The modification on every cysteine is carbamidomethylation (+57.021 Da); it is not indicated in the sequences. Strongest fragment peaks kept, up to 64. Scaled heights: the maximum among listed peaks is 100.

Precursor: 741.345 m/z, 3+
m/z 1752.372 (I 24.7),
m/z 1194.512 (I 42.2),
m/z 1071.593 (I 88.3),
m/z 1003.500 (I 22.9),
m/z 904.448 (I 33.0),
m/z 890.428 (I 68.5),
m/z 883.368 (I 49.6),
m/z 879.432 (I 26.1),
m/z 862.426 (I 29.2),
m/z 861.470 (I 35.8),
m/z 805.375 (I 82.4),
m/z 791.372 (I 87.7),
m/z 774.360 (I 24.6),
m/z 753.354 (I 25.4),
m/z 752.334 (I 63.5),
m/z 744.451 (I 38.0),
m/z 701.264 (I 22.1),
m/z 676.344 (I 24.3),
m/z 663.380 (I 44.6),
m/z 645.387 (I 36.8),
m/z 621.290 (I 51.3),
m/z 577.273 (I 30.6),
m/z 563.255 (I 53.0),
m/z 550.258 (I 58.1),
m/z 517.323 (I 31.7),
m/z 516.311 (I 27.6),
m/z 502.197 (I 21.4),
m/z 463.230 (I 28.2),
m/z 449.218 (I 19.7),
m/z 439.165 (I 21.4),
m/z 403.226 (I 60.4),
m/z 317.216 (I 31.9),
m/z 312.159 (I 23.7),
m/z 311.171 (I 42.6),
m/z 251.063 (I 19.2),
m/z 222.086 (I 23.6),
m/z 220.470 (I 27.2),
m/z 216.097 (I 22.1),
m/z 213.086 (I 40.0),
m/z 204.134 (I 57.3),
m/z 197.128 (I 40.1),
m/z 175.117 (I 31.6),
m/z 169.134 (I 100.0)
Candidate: LSLDNQSGNVPDVMMAPYDR
Confidence: probable, 90%
Monoisotopic mass: 2221.0144 Da | Intensity explained: 17% | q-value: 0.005 | Protein: Maltooligosaccharide ABC transporter solute-binding lipoprotein (malX, P59213) | Location: 85-104 | Taxon: Streptococcus pneumoniae
Annotation: 175.117 [y1]; 550.258 [y4]; 621.290 [y5]; 752.334 [y6]; 883.368 [y7]; 1194.512 [y10]

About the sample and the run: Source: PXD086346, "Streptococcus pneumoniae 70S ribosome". The sample under study is from Streptococcus pneumoniae TIGR4. Recorded for this sample: strain: TIGR4; material: purified 70S ribosome; genotype: wild type; extract: in-gel trypsin digest, three gel slices. The enzyme used for digestion was trypsin. Instrument: Q Exactive HF.